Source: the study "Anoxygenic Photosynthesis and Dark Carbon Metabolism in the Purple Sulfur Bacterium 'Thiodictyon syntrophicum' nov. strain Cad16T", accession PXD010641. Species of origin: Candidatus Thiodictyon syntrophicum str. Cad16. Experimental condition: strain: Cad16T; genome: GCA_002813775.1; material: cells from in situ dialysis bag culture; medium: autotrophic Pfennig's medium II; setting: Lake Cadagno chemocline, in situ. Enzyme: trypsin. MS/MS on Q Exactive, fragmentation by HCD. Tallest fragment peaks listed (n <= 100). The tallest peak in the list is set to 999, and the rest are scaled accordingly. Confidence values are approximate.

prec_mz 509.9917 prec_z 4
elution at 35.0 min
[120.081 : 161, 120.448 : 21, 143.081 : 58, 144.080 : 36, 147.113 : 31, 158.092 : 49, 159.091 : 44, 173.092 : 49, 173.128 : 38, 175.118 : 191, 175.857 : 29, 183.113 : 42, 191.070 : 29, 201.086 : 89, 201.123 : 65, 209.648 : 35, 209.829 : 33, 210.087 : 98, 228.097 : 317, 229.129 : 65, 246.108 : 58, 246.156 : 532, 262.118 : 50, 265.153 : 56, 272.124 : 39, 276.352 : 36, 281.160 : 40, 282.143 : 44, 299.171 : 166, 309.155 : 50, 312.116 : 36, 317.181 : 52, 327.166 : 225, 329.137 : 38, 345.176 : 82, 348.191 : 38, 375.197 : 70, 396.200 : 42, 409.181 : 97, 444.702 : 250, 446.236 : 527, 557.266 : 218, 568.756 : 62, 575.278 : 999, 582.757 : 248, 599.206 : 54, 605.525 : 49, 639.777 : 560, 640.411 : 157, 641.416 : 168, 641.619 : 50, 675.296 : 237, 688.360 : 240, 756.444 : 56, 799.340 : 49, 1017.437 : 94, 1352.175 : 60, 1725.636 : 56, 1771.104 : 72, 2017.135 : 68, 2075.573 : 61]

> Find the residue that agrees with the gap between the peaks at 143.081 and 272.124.
With a residue mass of 129.043, glutamate (E) matches the gap of 129.043.

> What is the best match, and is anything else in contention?
AAEAHAHEAEFNALEAEAR [near certain]

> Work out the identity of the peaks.
| m/z | ion |
|---|---|
| 120.081 | Imm-F |
| 143.081 | b2 |
| 158.092 | y1-NH3 |
| 173.092 | AE-CO internal |
| 175.118 | y1 |
| 201.086 | AE internal |
| 229.129 | y2-NH3 |
| 246.156 | y2 |
| 262.118 | FN internal |
| 272.124 | b3 |
| 299.171 | NAL internal |
| 375.197 | y3 |
| 409.181 | b8^2 |
| 444.702 | b9^2 |
| 446.236 | y4 |
| 557.266 | y5-H2O |
| 575.278 | y5 |
| 582.757 | b11^2 |
| 639.777 | b12^2 |
| 675.296 | b13^2 |
| 688.360 | y6 |
| 799.340 | b8-H2O |
| 1017.437 | b10 |

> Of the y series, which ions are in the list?
y1, y2, y3, y4, y5 and y6.